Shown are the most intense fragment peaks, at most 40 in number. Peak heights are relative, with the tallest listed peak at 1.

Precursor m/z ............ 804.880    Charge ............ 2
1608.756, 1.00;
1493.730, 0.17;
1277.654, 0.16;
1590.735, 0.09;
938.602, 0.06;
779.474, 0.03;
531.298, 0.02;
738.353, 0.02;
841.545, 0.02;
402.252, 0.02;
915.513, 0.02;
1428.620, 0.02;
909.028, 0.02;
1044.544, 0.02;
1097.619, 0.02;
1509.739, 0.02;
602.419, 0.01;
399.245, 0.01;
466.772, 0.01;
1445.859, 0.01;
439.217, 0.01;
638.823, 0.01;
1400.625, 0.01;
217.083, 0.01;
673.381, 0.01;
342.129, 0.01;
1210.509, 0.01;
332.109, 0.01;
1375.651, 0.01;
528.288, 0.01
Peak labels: 399.245 y3 | 528.288 y4 | 402.252 y6²⁺ | 466.772 y7²⁺ | 531.298 y8²⁺ | 1277.654 y10 | 1493.730 y12 | 217.083 b2 | 332.109 b3 | 1210.509 b10 | 1428.620 b12 | 673.381 y5-NH3 | 915.513 y7-NH3 | 1044.544 y8-NH3 | 1375.651 y11-NH3 | 1400.625 a12 | 1608.756 parent
Leading candidate: DTDSEEEIR(+6)EAFR(+6)
Est. probability: 0.99
Other contenders: none close
Modified residues: a heavy SILAC label on R9 and a heavy SILAC label on R13
Monoisotopic mass: 1607.7466 Da
Cleavages seen: 9 of 12
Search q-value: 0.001
Protein: Calmodulin-1 (CALM1, P0DP23)
Precursor neutral mass: 1607.745 Da
Order not fixed by the main ion series: S4-E5, I8-R9, A11-F12

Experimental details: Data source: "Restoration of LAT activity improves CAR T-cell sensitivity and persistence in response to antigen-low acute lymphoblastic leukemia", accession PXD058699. In terms of species, the sample is from Homo sapiens. Peptides were generated by digestion with trypsin. Source instrument: Q Exactive HF-X. The peak lists were processed by MaxQuant, which moves fragments of known charge to their 1+ m/z.